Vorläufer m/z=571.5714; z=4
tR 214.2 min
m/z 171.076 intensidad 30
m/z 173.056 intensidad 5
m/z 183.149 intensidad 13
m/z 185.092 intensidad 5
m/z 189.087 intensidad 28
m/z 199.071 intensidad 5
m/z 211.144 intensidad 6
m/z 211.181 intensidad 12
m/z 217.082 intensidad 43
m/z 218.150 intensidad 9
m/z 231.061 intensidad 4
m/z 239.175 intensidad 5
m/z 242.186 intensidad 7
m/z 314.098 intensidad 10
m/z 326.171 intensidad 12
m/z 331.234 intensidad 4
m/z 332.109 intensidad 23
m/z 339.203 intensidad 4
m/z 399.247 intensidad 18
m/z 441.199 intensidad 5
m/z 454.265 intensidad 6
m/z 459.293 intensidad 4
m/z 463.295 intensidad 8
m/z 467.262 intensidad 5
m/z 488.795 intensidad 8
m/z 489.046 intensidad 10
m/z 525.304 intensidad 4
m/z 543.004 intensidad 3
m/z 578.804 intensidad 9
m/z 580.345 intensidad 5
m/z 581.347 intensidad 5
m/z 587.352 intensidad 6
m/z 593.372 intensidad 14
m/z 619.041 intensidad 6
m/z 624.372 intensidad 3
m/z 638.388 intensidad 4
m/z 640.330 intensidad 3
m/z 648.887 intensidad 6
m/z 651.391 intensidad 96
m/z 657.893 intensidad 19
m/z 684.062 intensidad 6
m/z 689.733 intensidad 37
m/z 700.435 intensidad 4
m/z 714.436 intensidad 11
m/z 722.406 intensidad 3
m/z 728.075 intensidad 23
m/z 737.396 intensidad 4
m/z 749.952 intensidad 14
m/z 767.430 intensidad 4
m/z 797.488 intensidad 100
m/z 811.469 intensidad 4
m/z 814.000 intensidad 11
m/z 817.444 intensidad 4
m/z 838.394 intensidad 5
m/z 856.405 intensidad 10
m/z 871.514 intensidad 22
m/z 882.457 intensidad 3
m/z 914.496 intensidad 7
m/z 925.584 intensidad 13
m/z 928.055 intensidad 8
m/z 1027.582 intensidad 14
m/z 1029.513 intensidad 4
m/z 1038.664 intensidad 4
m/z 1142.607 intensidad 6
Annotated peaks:
| m/z | ion |
|---|---|
| 183.149 | internal PL-28 |
| 189.087 | a2 |
| 199.071 | b2-18 |
| 211.144 | internal PL |
| 217.082 | b2 |
| 218.150 | y2 |
| 231.061 | internal DD |
| 242.186 | internal LK |
| 314.098 | b3-18 |
| 326.171 | internal DPL |
| 331.234 | y3 |
| 332.109 | b3 |
| 339.203 | internal PLQ |
| 399.247 | y7^2+ |
| 441.199 | internal DDPL |
| 454.265 | internal PLDK |
| 459.293 | y4 |
| 463.295 | y8^2+ |
| 467.262 | internal PLQQ |
| 488.795 | y17^4+ |
| 489.046 | y17^4+ M+1 |
| 525.304 | internal PLDKA |
| 543.004 | y14^3+ |
| 580.345 | internal PLQQL |
| 581.347 | y15^3+ |
| 587.352 | y5 |
| 593.372 | y10^2+ |
| 619.041 | y16^3+ |
| 638.388 | internal PLDKAI |
| 648.887 | y11-18^2+ |
| 651.391 | y17^3+ |
| 657.893 | y11^2+ |
| 689.733 | y18^3+ |
| 700.435 | y6 |
| 714.436 | y12^2+ |
| 728.075 | y19^3+ |
| 749.952 | y13^2+ |
| 797.488 | y7 |
| 814.000 | y14^2+ |
| 838.394 | b8-18 |
| 856.405 | b8 |
| 871.514 | y15^2+ |
| 925.584 | y8 |
| 928.055 | y16^2+ |
| 1038.664 | y9 |
Top hit: TDDPLDKAIEFLKPLQQLAK
Posterior probability: 99%
Monoisotopic mass: 2282.2522 Da | Precursor error: +1.9 ppm | Intensity explained: 83% | Backbone bonds with an ion: 18 of 19 | Organism: Drosophila melanogaster | Order taken from the database: A19-K20

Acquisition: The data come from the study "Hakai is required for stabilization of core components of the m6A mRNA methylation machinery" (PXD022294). Material from Drosophila melanogaster was analysed. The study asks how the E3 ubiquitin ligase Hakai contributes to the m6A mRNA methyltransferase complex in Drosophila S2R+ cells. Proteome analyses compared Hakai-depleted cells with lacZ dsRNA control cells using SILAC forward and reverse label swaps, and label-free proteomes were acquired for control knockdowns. Recorded for this sample: strain: S2R+; material: cells; genotype: control knockdown (lacZ dsRNA). Protease for the digest: trypsin. Spectra were recorded on Q Exactive Plus using HCD fragmentation.